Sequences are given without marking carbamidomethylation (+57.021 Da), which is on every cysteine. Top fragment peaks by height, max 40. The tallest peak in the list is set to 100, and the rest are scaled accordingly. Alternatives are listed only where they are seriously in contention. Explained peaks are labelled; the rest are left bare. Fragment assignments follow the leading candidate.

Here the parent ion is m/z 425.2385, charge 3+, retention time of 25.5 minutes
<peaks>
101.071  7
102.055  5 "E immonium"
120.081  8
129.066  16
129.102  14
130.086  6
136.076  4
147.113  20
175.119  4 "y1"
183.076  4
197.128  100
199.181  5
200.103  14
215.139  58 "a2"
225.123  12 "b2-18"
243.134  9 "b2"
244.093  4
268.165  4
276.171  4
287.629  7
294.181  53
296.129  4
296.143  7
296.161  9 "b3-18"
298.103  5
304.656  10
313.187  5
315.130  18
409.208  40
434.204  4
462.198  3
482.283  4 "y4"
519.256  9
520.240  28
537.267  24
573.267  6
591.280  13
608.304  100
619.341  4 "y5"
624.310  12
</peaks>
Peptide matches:
1) LEAVEIHHGIR (good)
Mods: none | Elemental formula: C56H92N18O16 | Calculated monoisotopic mass: 1272.6939 Da | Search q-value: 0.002 | Protein's organism: Mus musculus

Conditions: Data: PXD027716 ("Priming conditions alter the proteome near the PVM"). The material is from Mus musculus. Recorded for this sample: strain: T. gondii ME49 expressing GFP and luciferase; material: bone marrow-derived dendritic cells; treatment: Toxoplasma gondii infection; time: 2 h post-infection. Protein cleavage by trypsin. These are HCD spectra acquired on Q Exactive HF.